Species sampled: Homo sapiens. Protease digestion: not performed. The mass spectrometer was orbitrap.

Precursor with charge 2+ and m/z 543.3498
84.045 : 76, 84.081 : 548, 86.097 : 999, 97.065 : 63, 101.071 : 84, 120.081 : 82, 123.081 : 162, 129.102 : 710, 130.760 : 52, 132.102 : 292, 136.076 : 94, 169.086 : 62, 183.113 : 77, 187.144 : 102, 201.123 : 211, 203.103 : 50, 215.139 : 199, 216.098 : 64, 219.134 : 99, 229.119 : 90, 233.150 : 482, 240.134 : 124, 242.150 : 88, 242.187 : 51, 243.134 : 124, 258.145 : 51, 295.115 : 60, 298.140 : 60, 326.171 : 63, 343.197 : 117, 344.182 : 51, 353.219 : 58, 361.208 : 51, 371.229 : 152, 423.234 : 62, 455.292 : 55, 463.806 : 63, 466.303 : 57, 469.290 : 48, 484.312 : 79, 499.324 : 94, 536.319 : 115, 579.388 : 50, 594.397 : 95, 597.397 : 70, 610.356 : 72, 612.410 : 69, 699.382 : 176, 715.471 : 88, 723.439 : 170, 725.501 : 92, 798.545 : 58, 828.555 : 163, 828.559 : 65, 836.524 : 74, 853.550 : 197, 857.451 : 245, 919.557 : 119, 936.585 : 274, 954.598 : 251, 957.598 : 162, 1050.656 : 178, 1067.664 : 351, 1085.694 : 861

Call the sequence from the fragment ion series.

Precursor: m/z 543.3498; charge: 2+; neutral mass: 1084.685 Da.

y ladder from the C-terminus, baseline water + proton = 19.018:
y1 132.102: +113.084 = L/I
y2 233.150: +101.048 = T
y3 361.208: +128.058 = Q
y? 715.471: +354.263 = unidentified residues
y? 828.555: +113.084 = L/I
y? 957.598: +129.043 = E
Intact peptide (MH+) less the final y ion: 128.09 = K

Reading the b ions from the N-terminus, with a proton (1.007) as the start:
b2 258.145: +257.138 = a gap that may be E + K, or R + T (this step gives no order)
b3 371.229: +113.084 = L/I
b4 499.324: +128.095 = K
b5 612.410: +113.086 = L/I
b7 853.550: +241.140 = a gap that may be L/I + Q (this step gives no order)
b8 954.598: +101.048 = T
From: last b ion; to: whole peptide (MH+ - H2O); difference: 113.08 = L/I

Across the two ladders, b 612.410 to the complement of y 361.208: 113.08 = L/I

The assignment is KELKLLQTI, and calculation gives its mass as 1084.686 Da. These steps cannot tell L from I.

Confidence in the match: 99%
Peak identities: 84.045 E-H2O immonium; 84.081 K-NH3 immonium; 86.097 L/I immonium; 101.071 Q immonium; 132.102 y1; 215.139 y2-H2O; 233.150 y2; 240.134 b2-H2O; 242.150 int. LQ; 242.187 int. LK; 243.134 int. EL; 258.145 b2; 343.197 y3-H2O; 344.182 y3-NH3; 353.219 b3-H2O; 361.208 y3; 371.229 b3; 469.290 b8-NH3^2+; 484.312 int. ELKL; 499.324 b4; 594.397 b5-H2O; 612.410 b5; 715.471 y6; 828.555 y7; 836.524 b7-NH3; 853.550 b7; 936.585 b8-H2O; 954.598 b8; 957.598 y8; 1085.694 precursor